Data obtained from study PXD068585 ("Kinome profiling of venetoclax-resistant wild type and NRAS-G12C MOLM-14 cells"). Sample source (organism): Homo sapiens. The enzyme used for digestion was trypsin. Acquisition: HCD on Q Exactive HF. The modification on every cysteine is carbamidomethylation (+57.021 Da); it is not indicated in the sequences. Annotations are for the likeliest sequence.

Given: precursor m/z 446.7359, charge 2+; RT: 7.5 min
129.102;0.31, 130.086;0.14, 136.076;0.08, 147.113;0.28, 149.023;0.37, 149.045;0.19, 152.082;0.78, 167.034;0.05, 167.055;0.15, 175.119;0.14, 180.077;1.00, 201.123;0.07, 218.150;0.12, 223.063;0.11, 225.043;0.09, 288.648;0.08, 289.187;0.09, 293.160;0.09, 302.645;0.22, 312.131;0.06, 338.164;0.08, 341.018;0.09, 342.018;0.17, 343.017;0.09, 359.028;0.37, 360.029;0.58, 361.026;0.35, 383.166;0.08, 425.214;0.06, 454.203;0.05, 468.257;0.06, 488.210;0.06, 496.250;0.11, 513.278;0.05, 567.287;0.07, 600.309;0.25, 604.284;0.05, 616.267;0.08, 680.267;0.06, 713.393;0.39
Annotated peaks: 147.113 is y1, 218.150 is y2, 289.187 is y3, 513.278 is y5, 600.309 is y6, 713.393 is y7, 180.077 is b1, 293.160 is b2, 604.284 is b5, 302.645 is b5^2, 338.164 is b6^2, 129.102 is y1-18, 130.086 is y1-17, 201.123 is y2-17, 496.250 is y5-17, 152.082 is a1, 312.131 is int. SSH, 383.166 is int. SSHA, 425.214 is int. LSSH
Best hit: [+42.0106]-HLSSHAAK [high]
Elemental formula: C38H61N13O12; Error: +1.1 ppm; Share of listed intensity explained: 56%; Bond coverage: 6 of 7; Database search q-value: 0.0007; Source protein: Ketosamine-3-kinase (FN3KRP, Q9HA64); Position in protein: 95-102; Organism: Homo sapiens; Measured neutral mass: 891.457 Da; Residues the ladder does not order: S4-H5